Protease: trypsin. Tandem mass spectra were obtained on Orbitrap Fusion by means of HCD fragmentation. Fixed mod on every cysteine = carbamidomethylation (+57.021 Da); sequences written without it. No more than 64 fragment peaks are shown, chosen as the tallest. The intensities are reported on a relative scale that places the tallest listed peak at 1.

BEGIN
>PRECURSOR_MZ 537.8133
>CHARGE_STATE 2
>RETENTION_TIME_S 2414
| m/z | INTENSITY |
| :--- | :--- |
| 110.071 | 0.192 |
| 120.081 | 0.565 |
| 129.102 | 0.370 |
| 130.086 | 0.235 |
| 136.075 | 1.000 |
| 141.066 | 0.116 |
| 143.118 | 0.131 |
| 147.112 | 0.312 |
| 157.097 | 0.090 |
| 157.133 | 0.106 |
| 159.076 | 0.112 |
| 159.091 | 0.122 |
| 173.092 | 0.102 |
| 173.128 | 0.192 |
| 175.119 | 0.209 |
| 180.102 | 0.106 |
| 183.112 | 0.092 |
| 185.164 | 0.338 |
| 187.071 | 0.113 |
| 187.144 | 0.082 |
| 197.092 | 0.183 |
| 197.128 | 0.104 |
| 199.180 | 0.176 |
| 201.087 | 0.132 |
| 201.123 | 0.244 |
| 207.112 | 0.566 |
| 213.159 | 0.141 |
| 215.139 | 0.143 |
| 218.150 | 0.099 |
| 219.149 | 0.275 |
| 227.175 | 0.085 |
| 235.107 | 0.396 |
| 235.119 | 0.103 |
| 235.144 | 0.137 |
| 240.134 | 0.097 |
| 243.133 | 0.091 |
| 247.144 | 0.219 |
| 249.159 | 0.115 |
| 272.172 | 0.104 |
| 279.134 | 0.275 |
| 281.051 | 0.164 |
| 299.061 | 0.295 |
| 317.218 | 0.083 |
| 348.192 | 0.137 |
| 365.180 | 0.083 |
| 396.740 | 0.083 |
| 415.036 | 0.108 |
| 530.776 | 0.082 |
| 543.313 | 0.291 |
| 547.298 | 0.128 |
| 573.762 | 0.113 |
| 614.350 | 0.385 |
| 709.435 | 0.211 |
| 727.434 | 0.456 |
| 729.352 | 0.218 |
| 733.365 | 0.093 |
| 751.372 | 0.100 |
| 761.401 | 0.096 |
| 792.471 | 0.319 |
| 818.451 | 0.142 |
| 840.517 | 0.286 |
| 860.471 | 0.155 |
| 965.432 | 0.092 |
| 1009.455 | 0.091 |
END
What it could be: {"AYIIAPEGLK": "possible", "AYILAPEGLK": "possible"}
Mass alone cannot separate the I and L versions.
Marked peaks under the best match: y1 +K at 147.112, y3 +GL at 317.218, y5 +PE at 543.313, y6 +A at 614.350, y7 +I at 727.434, y8 +I at 840.517, b2 +AY at 235.107, b3 +I at 348.192, y1-H2O at 129.102, y1-NH3 at 130.086, a2 at 207.112, imm. Y at 136.075